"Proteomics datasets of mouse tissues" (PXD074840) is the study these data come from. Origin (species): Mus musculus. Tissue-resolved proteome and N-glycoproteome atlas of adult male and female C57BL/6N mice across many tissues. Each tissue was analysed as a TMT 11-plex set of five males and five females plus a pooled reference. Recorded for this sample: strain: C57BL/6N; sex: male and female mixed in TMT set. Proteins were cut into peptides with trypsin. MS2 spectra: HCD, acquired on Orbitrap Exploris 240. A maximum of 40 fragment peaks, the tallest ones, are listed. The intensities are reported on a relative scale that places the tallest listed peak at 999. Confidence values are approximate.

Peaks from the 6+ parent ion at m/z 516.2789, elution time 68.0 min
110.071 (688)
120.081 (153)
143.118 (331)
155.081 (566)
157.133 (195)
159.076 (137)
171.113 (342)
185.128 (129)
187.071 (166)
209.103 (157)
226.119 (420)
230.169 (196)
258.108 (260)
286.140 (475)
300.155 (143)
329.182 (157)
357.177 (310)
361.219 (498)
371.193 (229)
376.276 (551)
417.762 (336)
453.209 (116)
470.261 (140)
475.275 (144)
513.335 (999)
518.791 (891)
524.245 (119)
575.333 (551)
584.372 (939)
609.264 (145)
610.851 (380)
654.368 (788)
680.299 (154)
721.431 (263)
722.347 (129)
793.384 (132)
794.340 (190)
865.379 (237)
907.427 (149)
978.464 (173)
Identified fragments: y1 +K(+229.16) at 376.276, y2 +H at 513.335, y3 +A at 584.372, y4 +H at 721.431, y4++ at 361.219, y5++ +L at 417.762, y6++ +D at 475.275, y7++ +S at 518.791, y8++ +L at 575.333, y9++ +A at 610.851, y10++ +S at 654.368, b2 +VA at 171.113, b3 +D at 286.140, b4 +A at 357.177, b5 +L at 470.261, a2 at 143.118, a4 at 329.182, int. PG at 155.081, int. AL-CO at 157.133, int. SA at 159.076, int. AL at 185.128, int. AD at 187.071, int. HA at 209.103, int. PGA at 226.119, int. ADA at 258.108, int. DAL at 300.155, int. ADAL at 371.193, int. SDLH at 453.209, imm. H at 110.071, tag ion at 230.169
Interpretation: VADALANAAGHLDDLPGALSALSDLHAHK(+229.16), 99%
Calculated mass: 3091.6254 Da
Mass error: +1.4 ppm
Matched intensity: 88%
Cleavages seen: 14 of 28
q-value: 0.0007
Order taken from the database: V1-A2, A6-L19